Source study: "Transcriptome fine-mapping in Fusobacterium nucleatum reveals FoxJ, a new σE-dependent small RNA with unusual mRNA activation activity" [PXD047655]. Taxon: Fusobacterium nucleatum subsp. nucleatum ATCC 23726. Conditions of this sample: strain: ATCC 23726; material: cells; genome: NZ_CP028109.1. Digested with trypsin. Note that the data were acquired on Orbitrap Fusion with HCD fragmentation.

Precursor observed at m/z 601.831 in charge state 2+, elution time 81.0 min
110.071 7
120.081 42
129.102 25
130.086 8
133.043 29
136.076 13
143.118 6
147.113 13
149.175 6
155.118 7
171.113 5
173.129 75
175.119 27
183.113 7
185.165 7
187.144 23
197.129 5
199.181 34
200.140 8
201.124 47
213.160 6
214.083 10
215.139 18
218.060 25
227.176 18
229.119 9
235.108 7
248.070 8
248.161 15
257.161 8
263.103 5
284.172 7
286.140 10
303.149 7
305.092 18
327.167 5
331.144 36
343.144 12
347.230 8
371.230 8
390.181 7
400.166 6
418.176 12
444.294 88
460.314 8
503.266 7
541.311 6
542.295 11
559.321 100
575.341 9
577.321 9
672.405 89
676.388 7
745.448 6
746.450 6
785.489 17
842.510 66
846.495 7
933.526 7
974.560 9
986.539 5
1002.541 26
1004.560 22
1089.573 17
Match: LSC(cam)GLLN(deam)GIVR
How sure: confident, 99%
Mods: carbamidomethylation on C3 and deamidation on N7 | Molecular formula: C51H91N15O16S | Matched intensity: 70% | Cleavages seen: 8 of 10 | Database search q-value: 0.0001 | Taxon: Fusobacterium nucleatum | Measured neutral mass: 1201.647 Da
Explained peaks:
133.043	imm(C(cam))
143.118	int(GL-CO)
171.113	int(GL)
173.129	a2+
175.119	y1+
183.113	b2-H2O+
185.165	int(IV-CO)
199.181	int(LL-CO)
201.124	b2+
213.160	int(IV)
218.060	int(C(cam)G)
227.176	int(LL)
229.119	int(LN(deam))
248.070	int(SC(cam))
257.161	y2-NH3+
286.140	int(LN(deam)G)
305.092	int(SC(cam)G)
331.144	int(C(cam)GL)
343.144	b3-H2O+
390.181	a4+
400.166	b4-H2O+
418.176	b4+
444.294	y4+
542.295	y5-NH3+
559.321	y5+
672.405	y6+
785.489	y7+
842.510	y8+
1002.541	y9+
1089.573	y10+